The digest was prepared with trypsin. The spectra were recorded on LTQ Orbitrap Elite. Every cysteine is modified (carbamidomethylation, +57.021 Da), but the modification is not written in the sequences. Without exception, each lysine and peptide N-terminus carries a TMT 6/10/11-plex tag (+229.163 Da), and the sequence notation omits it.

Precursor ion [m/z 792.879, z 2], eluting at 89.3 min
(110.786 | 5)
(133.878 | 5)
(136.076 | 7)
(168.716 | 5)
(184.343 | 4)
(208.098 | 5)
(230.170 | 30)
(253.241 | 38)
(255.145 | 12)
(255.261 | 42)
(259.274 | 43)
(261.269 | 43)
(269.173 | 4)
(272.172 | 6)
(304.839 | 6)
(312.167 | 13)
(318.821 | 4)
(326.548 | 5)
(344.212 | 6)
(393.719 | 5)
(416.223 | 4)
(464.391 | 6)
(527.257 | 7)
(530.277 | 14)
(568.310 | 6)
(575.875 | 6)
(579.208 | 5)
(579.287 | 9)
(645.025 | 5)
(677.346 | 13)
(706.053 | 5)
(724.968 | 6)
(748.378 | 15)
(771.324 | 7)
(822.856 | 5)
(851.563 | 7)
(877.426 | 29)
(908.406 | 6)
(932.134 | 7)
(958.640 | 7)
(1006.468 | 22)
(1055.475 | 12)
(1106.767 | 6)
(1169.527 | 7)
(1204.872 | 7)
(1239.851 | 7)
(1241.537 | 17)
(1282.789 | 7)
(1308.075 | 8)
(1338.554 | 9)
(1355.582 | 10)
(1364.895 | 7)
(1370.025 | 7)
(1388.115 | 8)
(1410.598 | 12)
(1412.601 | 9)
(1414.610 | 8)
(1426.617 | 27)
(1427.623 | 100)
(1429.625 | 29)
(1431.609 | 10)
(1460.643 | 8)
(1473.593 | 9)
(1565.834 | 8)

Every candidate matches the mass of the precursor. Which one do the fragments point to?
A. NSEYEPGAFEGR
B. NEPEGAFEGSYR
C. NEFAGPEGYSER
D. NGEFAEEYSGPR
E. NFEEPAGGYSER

D: NGEFAEEYSGPR. b and y ions matched: 4 for A, 2 for B, 3 for C, 13 for D and 2 for E.

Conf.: 0.99
Peak identities: 272.172: y2, 416.223: y4, 579.287: y5, 908.406: y8, 1055.475: y9, 1241.537: y11, 344.212: b1, 530.277: b3, 677.346: b4, 748.378: b5, 877.426: b6, 1006.468: b7, 1169.527: b8, 255.145: y2-NH3, 312.167: y3-NH3, 136.076: imm. Y, 230.170: cleaved tag